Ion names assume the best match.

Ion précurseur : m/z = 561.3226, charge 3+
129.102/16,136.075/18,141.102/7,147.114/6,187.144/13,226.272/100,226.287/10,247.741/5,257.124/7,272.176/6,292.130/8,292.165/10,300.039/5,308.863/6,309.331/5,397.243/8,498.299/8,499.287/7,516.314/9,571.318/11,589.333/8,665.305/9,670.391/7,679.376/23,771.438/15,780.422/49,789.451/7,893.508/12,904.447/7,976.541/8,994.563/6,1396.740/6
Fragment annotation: [(147.114, "y1 +K"), (516.314, "y4 +QQL"), (679.376, "y5 +Y"), (780.422, "y6 +T"), (893.508, "y7 +L"), (994.563, "y8 +T"), (292.165, "b2 +YK"), (589.333, "b5 +TPV"), (789.451, "b7 +VT"), (129.102, "y1-H2O"), (499.287, "y4-NH3"), (976.541, "y8-H2O"), (571.318, "b5-H2O"), (670.391, "b6-H2O"), (771.438, "b7-H2O"), (257.124, "int. QQ"), (292.130, "int. YQ"), (397.243, "int. TPVV"), (136.075, "immonium Y")]
Sequence: YKTPVVTLTYQQLK (high, 99%)
Modified residues: none | Chemical formula: C79H128N18O22 | Theoretical neutral mass: 1680.9451 Da | Bond coverage: 8 of 13 | Neutral mass: 1680.946 Da | Stretches of unproven order: Y1-K2, T3-V5, Q11-L13

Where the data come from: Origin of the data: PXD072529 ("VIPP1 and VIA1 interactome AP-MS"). Organisms in this study: Synechocystis sp. PCC 6803 and Chlamydomonas reinhardtii. Experimental condition: extract: co-immunoprecipitation eluate, in-gel trypsin digest. Enzymatic digestion was performed using trypsin. Fragmentation was carried out by HCD.